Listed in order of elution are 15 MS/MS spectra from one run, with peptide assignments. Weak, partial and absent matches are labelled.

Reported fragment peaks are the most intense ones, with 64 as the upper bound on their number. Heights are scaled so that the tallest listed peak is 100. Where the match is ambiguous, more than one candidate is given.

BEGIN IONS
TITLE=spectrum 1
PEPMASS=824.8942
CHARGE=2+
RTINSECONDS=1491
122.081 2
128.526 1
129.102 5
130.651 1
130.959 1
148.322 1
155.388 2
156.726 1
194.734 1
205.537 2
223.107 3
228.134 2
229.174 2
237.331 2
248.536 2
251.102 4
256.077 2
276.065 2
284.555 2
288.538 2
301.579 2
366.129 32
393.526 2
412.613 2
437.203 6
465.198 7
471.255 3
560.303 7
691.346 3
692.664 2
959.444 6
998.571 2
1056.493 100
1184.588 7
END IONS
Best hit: SYDVKPPAETEEQR (confidence 0.90)
Modified residues: none
From protein: 2,3-bisphosphoglycerate-dependent phosphoglycerate mutase (gpmA, P65708)
Species: Staphylococcus aureus
Order not shown by the fragments: S1-Y2, P7-R14
Assigned peaks:
223.107	a2
251.102	b2
366.129	b3
437.203	a4
465.198	b4
959.444	y8
1056.493	y9
1184.588	y10

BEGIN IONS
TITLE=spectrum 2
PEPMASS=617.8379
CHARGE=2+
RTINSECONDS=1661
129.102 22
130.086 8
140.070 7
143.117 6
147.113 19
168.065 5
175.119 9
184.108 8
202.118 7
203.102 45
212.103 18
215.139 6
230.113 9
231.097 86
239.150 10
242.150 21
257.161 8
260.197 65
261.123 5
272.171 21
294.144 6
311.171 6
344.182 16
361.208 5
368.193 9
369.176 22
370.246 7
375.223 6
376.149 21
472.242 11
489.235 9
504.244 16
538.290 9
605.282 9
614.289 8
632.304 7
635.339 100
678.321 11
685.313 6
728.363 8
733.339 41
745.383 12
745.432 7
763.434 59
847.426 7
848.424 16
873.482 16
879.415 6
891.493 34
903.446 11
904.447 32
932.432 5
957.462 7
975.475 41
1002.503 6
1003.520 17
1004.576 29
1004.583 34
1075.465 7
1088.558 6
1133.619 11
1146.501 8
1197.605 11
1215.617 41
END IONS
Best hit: TEIQKPYDLK (confidence 0.99)
Modified residues: none
From protein: Ornithine carbamoyltransferase, catabolic (arcB, P65601)
Species: Staphylococcus aureus
Order not shown by the fragments: none
Assigned peaks:
129.102	y1-18
130.086	y1-17
147.113	y1
203.102	a2
231.097	b2
242.150	internal IQ
257.161	internal QK
260.197	y2
261.123	internal PY
344.182	b3
370.246	internal IQK
375.223	y3
376.149	internal PYD
472.242	b4
489.235	internal PYDL
504.244	internal KPYD
538.290	y4
635.339	y5
763.434	y6
873.482	y7-18
891.493	y7
957.462	b8-18
975.475	b8
1004.576	y8
1088.558	b9
1133.619	y9

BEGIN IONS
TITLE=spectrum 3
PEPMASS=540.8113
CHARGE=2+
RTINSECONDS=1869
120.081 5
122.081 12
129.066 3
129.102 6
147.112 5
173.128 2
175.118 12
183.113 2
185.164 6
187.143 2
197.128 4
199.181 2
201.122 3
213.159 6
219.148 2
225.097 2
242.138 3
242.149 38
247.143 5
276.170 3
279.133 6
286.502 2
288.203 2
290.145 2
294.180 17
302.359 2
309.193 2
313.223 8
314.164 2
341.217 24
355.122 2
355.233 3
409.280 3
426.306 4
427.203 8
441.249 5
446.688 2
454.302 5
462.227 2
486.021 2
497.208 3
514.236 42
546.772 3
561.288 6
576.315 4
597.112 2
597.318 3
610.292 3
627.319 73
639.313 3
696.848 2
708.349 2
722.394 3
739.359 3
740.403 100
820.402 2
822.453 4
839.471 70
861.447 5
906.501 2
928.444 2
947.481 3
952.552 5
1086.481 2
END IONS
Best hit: GAIVIISHDR (confidence 0.99)
Modified residues: none
Order not shown by the fragments: G1-A2
Assigned peaks:
129.066	b2
173.128	internal IS-28
175.118	y1
183.113	internal IS-18
185.164	internal IV-28
201.122	internal IS
213.159	internal IV
225.097	internal SH
242.149	b3
290.145	y2
313.223	a4
314.164	y5^2
341.217	b4
426.306	a5
427.203	y3
454.302	b5
497.208	y4-17
514.236	y4
610.292	y5-17
627.319	y5
722.394	y6-18
740.403	y6
839.471	y7
906.501	b9
952.552	y8

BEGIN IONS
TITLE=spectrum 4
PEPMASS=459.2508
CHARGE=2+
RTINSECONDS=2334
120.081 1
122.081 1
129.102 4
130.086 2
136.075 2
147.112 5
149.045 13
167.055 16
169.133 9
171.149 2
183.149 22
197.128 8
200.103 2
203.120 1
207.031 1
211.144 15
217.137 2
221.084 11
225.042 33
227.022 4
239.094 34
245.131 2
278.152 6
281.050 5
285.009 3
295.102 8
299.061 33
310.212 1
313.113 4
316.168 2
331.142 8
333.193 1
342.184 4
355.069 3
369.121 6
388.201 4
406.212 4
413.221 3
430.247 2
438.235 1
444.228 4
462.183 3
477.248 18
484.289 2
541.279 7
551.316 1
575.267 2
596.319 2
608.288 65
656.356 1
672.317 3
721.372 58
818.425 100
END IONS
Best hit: VPLMAQMK (confidence 0.99)
Modified residues: none
From protein: Probable nitrate transporter NarT (narT, Q99RP1)
Species: Staphylococcus aureus
Order not shown by the fragments: none
Assigned peaks:
129.102	y1-18
130.086	y1-17
147.112	y1
169.133	a2
183.149	internal PL-28
197.128	b2
200.103	internal AQ
211.144	internal PL
217.137	internal LM-28
245.131	internal LM
278.152	y2
310.212	b3
316.168	internal LMA
331.142	internal MAQ
342.184	internal PLM
388.201	y3-18
406.212	y3
413.221	internal PLMA
444.228	internal LMAQ
462.183	internal MAQM
477.248	y4
541.279	internal PLMAQ
608.288	y5
672.317	internal PLMAQM
721.372	y6
818.425	y7

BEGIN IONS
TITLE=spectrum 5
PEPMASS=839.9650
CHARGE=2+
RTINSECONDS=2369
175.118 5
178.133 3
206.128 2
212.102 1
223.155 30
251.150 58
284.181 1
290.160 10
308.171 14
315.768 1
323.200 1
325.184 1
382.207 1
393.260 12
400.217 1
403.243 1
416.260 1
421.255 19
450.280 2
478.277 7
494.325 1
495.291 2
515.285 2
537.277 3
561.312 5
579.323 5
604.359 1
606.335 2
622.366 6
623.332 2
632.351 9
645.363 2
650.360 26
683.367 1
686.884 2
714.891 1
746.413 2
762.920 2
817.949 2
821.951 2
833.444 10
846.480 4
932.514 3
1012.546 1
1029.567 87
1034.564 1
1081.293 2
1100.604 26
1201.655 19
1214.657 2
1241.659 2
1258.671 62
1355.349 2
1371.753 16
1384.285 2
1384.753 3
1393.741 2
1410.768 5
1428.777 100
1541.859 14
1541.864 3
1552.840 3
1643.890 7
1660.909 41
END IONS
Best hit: HLGIGTAPVSTQTLQR (confidence 0.99)
Modified residues: none
From protein: Adenylosuccinate lyase (purB, Q99SX9)
Species: Staphylococcus aureus
Order not shown by the fragments: Q12-T13, L14-Q15
Assigned peaks:
175.118	y1
223.155	a2
251.150	b2
290.160	b3-18
308.171	b3
393.260	a4
403.243	b4-18
416.260	y3
421.255	b4
450.280	a5
478.277	b5
515.285	y9^2
561.312	b6-18
579.323	b6
622.366	a7
623.332	b13-18^2
645.363	y5
650.360	b7
714.891	y14^2
746.413	y6
762.920	y15-17^2
833.444	y7
846.480	b9
932.514	y8
1012.546	y9-17
1029.567	y9
1034.564	b11
1100.604	y10
1201.655	y11
1258.671	y12
1371.753	y13
1410.768	y14-18
1428.777	y14
1541.864	y15

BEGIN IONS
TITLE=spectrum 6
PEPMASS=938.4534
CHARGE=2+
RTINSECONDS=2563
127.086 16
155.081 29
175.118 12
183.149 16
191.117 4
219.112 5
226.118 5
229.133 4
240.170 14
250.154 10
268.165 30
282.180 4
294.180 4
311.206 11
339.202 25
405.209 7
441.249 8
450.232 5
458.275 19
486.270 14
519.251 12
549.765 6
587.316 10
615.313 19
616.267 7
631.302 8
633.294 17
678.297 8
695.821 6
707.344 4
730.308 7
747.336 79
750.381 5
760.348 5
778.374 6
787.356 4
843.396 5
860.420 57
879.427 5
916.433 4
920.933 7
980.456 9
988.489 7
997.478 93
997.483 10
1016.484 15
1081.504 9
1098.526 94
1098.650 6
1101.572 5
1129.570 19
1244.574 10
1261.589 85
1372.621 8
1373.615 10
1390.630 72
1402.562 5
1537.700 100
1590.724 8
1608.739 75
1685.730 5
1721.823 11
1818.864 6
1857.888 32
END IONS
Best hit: GPIAFEYTHINNNTER (confidence 0.99)
Modified residues: none
Order not shown by the fragments: T14-E15
Assigned peaks:
127.086	a2
155.081	b2
175.118	y1
191.117	internal AF-28
219.112	internal AF
240.170	a3
250.154	b3-18
268.165	b3
282.180	internal PIA
311.206	a4
339.202	b4
405.209	y3
458.275	a5
486.270	b5
519.251	y4
549.765	y9^2
587.316	a6
615.313	b6
616.267	y5-17
631.302	y10^2
633.294	y5
695.821	y11^2
730.308	y6-17
747.336	y6
750.381	a7
760.348	y12-18^2
778.374	b7
843.396	y7-17
860.420	y7
879.427	b8
980.456	y8-17
988.489	a9
997.483	y8
1016.484	b9
1081.504	y9-17
1098.526	y9
1101.572	a10
1129.570	b10
1244.574	y10-17
1261.589	y10
1372.621	y11-18
1373.615	y11-17
1390.630	y11
1537.700	y12
1590.724	y13-18
1608.739	y13
1721.823	y14
1818.864	y15

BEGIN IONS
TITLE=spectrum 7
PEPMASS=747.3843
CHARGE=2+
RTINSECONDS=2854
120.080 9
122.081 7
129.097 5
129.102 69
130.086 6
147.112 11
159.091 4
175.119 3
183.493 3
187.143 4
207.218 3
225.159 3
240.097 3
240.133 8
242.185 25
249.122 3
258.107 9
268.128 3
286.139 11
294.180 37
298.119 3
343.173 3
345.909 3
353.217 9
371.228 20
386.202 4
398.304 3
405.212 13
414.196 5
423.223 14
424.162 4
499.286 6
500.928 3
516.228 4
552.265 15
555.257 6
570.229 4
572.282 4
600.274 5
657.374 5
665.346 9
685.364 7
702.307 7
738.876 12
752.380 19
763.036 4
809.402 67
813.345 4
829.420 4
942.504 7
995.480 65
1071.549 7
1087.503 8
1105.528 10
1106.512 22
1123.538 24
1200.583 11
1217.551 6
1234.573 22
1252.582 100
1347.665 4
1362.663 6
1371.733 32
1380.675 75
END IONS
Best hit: IKEQWGSLEEFK (confidence 0.99)
Modified residues: none
From protein: Superoxide dismutase [Mn/Fe] 1 (sodA, P0A0J1)
Species: Staphylococcus aureus
Order not shown by the fragments: none
Assigned peaks:
120.080	imm F
129.102	y1-18
130.086	y1-17
147.112	y1
159.091	imm W
225.159	b2-17
240.097	internal EQ-18
242.185	b2
258.107	internal EQ
294.180	y2
353.217	b3-18
371.228	b3
386.202	internal KEQ
405.212	y3-18
423.223	y3
499.286	b4
552.265	y4
572.282	internal KEQW
657.374	a5
665.346	y5
685.364	b5
738.876	prec-17^2
752.380	y6
809.402	y7
829.420	b7
942.504	b8
995.480	y8
1071.549	b9
1105.528	y9-18
1106.512	y9-17
1123.538	y9
1200.583	b10
1234.573	y10-18
1252.582	y10
1347.665	b11
1362.663	y11-18
1380.675	y11

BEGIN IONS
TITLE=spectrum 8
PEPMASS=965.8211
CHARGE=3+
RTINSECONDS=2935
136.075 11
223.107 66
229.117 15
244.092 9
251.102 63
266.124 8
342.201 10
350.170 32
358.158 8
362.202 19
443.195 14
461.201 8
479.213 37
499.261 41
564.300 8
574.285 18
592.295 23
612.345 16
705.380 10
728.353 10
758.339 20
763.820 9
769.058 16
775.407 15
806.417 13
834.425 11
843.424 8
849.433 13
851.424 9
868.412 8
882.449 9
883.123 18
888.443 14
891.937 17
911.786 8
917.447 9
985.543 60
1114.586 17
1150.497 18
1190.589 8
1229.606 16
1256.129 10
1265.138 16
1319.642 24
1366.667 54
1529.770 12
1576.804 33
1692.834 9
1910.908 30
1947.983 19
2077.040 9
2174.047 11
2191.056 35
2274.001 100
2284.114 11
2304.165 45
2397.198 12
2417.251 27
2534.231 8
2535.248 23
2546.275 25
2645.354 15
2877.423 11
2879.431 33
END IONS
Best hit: SYVELLNENKEPIHDEPIYIHQSK (confidence 0.50) or SYVELLNENKEPIHDEPLYIHQSK (confidence 0.50)
I/L variants: identical fragment masses.
Assigned peaks (best match):
136.075	imm Y
223.107	a2
229.117	internal VE
244.092	internal NE
251.102	b2
266.124	internal HQ
342.201	internal VEL
350.170	b3
362.202	y3
461.201	b4-18
479.213	b4
499.261	y4
564.300	a5
574.285	b5-18
592.295	b5
612.345	y5
705.380	b6
775.407	y6
849.433	y21^3
882.449	y22^3
985.543	y8
1114.586	y9
1190.589	b10
1229.606	y10
1265.138	y21-17^2
1319.642	b11
1366.667	y11
1529.770	b13
1576.804	y13
1910.908	b16
1947.983	y16
2077.040	y17
2174.047	y18-17
2191.056	y18
2284.114	b19
2304.165	y19
2397.198	b20
2417.251	y20
2534.231	b21
2535.248	b21 13C
2546.275	y21
2645.354	y22

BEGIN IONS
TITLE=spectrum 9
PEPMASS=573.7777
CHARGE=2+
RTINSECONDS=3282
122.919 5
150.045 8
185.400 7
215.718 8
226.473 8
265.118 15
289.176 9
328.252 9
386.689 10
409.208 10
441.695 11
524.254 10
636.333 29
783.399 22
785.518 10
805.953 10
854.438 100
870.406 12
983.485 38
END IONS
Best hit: YEAFLNDFK (confidence 0.99)
Modified residues: none
Order not shown by the fragments: L5-N6, D7-K9
Assigned peaks:
265.118	a2
409.208	y3
636.333	y5
783.399	y6
854.438	y7
983.485	y8

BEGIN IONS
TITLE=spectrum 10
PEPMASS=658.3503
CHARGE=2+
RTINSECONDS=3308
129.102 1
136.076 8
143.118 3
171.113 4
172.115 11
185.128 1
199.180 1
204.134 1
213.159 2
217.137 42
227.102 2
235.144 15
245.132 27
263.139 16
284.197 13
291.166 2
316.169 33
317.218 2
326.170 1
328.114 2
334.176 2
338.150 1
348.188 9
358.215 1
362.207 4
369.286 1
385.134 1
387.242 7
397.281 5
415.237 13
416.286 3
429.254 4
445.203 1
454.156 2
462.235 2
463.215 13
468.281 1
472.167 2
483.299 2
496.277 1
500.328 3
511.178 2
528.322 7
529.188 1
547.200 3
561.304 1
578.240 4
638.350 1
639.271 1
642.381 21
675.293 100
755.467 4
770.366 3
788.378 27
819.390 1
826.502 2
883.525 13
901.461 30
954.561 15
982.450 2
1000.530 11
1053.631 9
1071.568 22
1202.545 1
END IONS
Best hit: MIAVLIPDDGSGK (confidence 0.99)
Modified residues: none
Order not shown by the fragments: M1-I2, G12-K13
Assigned peaks:
129.102	y1-18
143.118	internal AV-28
171.113	internal AV
185.128	internal IA
204.134	y2
213.159	internal VL
217.137	a2
245.132	b2
284.197	internal IAV
291.166	y3
316.169	b3
326.170	internal IPD
328.114	internal PDD
338.150	y7^2
348.188	y4
385.134	internal PDDG
387.242	a4
397.281	internal IAVL
415.237	b4
445.203	y5-18
463.215	y5
472.167	internal PDDGS
500.328	a5
528.322	b5
529.188	internal PDDGSG
578.240	y6
675.293	y7
770.366	y8-18
788.378	y8
901.461	y9
1000.530	y10
1071.568	y11
Likely interfering peptide: VYVAGAIPEVGLK/2 at m/z 658.38, with b2 263.139, y3 317.218, b3 362.207, y4 416.286, b6 561.304, y6 642.381, y7 755.467, y8 826.502, y9 883.525, y10 954.561, y11 1053.631

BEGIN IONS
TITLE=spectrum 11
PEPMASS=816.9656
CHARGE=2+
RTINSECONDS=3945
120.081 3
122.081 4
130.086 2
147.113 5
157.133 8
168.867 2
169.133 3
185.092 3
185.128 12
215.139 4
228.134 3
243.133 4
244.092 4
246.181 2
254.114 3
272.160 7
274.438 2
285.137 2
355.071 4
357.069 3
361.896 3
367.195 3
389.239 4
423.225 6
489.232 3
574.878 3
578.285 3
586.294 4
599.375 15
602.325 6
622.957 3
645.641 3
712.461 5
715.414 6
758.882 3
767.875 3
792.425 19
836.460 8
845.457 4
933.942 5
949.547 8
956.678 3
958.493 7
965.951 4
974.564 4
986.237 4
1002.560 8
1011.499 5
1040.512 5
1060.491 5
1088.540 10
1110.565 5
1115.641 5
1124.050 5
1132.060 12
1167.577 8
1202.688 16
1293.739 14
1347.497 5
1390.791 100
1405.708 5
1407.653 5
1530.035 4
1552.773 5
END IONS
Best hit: LEPPLDQQIPILEK (confidence 0.90)
Modified residues: none
From protein: Sensor protein VraS (vraS, Q7A2Q0)
Species: Staphylococcus aureus
Order not shown by the fragments: L1-E2, P4-Q8, P10-I11, L12-E13
Assigned peaks:
130.086	y1-17
147.113	y1
215.139	a2
243.133	b2
389.239	y3
423.225	internal PPLD
599.375	y5
712.461	y6
1293.739	y11
1390.791	y12

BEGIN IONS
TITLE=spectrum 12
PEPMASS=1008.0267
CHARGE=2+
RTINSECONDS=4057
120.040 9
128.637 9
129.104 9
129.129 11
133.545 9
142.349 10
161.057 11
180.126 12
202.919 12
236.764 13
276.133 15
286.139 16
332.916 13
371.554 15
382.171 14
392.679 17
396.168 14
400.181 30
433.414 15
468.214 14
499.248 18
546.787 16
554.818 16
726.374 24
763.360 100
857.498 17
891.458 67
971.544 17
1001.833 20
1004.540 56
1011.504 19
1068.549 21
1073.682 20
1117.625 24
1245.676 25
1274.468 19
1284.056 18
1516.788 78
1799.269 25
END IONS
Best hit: DAVNVGDVQILKPGESVQF (confidence 0.90)
Modified residues: none
From protein: UPF0173 metal-dependent hydrolase SAV1707 (SAV1707, P67325)
Species: Staphylococcus aureus
Order not shown by the fragments: D1-V3, G6-V8, P13-F19
Assigned peaks:
276.133	y2-18
286.139	b3
382.171	b4-18
400.181	b4
499.248	b5
763.360	y7
891.458	y8
1004.540	y9
1011.504	b10
1117.625	y10
1245.676	y11
1516.788	y14

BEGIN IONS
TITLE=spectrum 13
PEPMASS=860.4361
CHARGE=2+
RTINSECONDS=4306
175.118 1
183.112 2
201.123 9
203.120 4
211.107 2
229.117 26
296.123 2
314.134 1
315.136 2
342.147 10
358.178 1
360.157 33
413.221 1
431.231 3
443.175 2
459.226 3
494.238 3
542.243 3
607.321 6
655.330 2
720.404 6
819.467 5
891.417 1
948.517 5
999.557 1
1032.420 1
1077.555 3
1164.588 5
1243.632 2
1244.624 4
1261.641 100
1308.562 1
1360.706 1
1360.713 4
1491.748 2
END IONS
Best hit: EVMVPSEEVILSMTR (confidence 0.99)
Modified residues: none
Order not shown by the fragments: E1-V2, S12-T14
Assigned peaks:
175.118	y1
201.123	a2
211.107	b2-18
229.117	b2
296.123	internal PSE-18
314.134	internal PSE
342.147	b3-18
360.157	b3
431.231	a4
443.175	internal PSEE
459.226	b4
494.238	y4
542.243	internal PSEEV
607.321	y5
655.330	internal PSEEVI
720.404	y6
819.467	y7
948.517	y8
1077.555	y9
1164.588	y10
1243.632	y11-18
1244.624	y11-17
1261.641	y11
1360.713	y12
1491.748	y13

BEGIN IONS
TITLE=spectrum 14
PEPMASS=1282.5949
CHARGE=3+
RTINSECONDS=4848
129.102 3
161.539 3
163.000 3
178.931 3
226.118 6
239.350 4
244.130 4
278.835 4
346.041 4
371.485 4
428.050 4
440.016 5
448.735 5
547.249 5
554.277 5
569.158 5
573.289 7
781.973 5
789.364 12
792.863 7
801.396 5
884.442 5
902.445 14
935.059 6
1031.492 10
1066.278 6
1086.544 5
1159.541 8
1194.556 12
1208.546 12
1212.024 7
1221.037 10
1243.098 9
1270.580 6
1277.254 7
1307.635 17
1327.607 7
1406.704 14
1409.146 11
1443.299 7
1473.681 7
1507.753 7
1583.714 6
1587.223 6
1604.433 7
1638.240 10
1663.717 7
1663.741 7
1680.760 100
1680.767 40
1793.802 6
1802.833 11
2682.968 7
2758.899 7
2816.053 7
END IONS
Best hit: DKSELTDIEYIVTQENGTEPPFMNEYWNHFAK (confidence 0.90)
Modified residues: none
From protein: Peptide methionine sulfoxide reductase MsrB (msrB, P65451)
Species: Staphylococcus aureus
Order not shown by the fragments: D1-K2, S3-L5, T6-D7, Q14-E19, P21-M23, N24-K32
Assigned peaks:
129.102	y1-18
226.118	b2-18
244.130	b2
573.289	b5
789.364	b7
884.442	b8-18
902.445	b8
1031.492	b9
1194.556	b10
1208.546	y9
1212.024	y20-17^2
1307.635	b11
1406.704	b12
1507.753	b13
1583.714	y12
1663.741	y13-17
1680.760	y13

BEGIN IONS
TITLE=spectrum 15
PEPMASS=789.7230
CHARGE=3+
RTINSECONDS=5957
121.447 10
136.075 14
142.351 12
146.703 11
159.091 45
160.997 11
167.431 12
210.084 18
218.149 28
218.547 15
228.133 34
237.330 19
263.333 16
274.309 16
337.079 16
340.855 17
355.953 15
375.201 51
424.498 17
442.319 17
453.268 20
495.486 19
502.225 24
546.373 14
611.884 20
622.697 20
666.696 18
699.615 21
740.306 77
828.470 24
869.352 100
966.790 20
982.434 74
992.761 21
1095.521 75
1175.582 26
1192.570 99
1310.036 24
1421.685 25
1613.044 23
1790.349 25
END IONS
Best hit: LNFLWVTDWPLLEYDEDAK (confidence 0.90)
Modified residues: none
From protein: Aspartate--tRNA ligase (aspS, P67014)
Species: Staphylococcus aureus
Order not shown by the fragments: L1-N2, L4-W9, Y14-D17, A18-K19
Assigned peaks:
136.075	imm Y
159.091	imm W
218.149	y2
228.133	b2
375.201	b3
453.268	internal PLLE
502.225	internal WVTD
740.306	y6
869.352	y7
982.434	y8
1095.521	y9
1175.582	b9
1192.570	y10

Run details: Source organism: Staphylococcus aureus. Sample details: extract: insoluble protein fraction, trypsin digest. Proteins were cut into peptides with trypsin. Acquired on Q Exactive.